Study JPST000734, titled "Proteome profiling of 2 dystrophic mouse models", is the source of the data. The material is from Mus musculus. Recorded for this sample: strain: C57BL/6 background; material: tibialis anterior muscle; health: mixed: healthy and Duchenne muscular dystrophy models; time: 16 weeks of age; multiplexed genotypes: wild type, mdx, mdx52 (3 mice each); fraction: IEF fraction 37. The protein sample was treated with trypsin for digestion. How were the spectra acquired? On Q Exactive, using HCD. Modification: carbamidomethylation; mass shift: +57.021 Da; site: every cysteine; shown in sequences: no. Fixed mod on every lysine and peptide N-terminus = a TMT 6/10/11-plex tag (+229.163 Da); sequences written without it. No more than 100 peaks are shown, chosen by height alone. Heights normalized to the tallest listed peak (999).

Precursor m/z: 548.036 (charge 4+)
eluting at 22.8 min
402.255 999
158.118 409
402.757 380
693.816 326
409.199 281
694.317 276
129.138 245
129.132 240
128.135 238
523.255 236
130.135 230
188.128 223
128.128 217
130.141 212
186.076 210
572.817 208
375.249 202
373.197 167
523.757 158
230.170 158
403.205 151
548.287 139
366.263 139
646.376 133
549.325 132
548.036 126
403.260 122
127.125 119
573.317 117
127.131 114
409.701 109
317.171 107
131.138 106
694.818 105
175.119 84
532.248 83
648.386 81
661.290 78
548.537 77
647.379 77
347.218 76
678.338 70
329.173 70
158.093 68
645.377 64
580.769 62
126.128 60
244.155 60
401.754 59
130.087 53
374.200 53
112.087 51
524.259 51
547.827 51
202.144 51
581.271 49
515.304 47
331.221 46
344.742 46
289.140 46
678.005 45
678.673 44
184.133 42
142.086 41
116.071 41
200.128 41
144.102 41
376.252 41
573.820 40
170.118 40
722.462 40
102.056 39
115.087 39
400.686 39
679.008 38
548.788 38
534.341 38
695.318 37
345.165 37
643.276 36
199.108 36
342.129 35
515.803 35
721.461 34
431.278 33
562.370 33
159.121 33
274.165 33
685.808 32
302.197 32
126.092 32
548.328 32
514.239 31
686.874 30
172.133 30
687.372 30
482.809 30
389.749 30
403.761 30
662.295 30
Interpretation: TKDPEDLDREEGNGR
Estimated probability: 0.99
Formula: C84[13C]8H151N25[15N]2O34
Bond coverage: 10 of 14
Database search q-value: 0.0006
Organism: Mus musculus
Stretches of unproven order: P4-E5, L7-D8, G12-G14
Annotated peaks: 102.056: immonium E, 112.087: immonium R-NH3, 126.128: tag reporter, 127.125: tag reporter, 127.131: tag reporter, 128.128: tag reporter, 128.135: tag reporter, 129.132: tag reporter, 129.138: tag reporter, 130.135: tag reporter, 130.141: tag reporter, 131.138: tag reporter, 158.093: y1-NH3, 175.119: y1, 230.170: cleaved tag, 331.221: b1, 342.129: internal DPE, 344.742: b2(2+), 400.686: y7-NH3(2+), 402.255: b3(2+), 402.757: b3(2+) M+1, 403.205: y4, 403.260: b3(2+) M+2, 403.761: b3(2+) M+3, 409.199: y7(2+), 409.701: y7(2+) M+1, 514.239: y5-H2O, 515.304: b5(2+), 515.803: b5(2+) M+1, 523.255: y9(2+), 523.757: y9(2+) M+1, 524.259: y9(2+) M+2, 532.248: y5, 548.036: parent(4+), 548.287: parent(4+) M+1, 548.537: parent(4+) M+2, 548.788: parent(4+) M+3, 572.817: b6(2+), 573.317: b6(2+) M+1, 573.820: b6(2+) M+2, 580.769: y10(2+), 581.271: y10(2+) M+1, 643.276: y6-H2O, 661.290: y6, 662.295: y6 M+1, 686.874: b8(2+), 687.372: b8(2+) M+1, 693.816: y12(2+), 694.317: y12(2+) M+1, 694.818: y12(2+) M+2, 695.318: y12(2+) M+3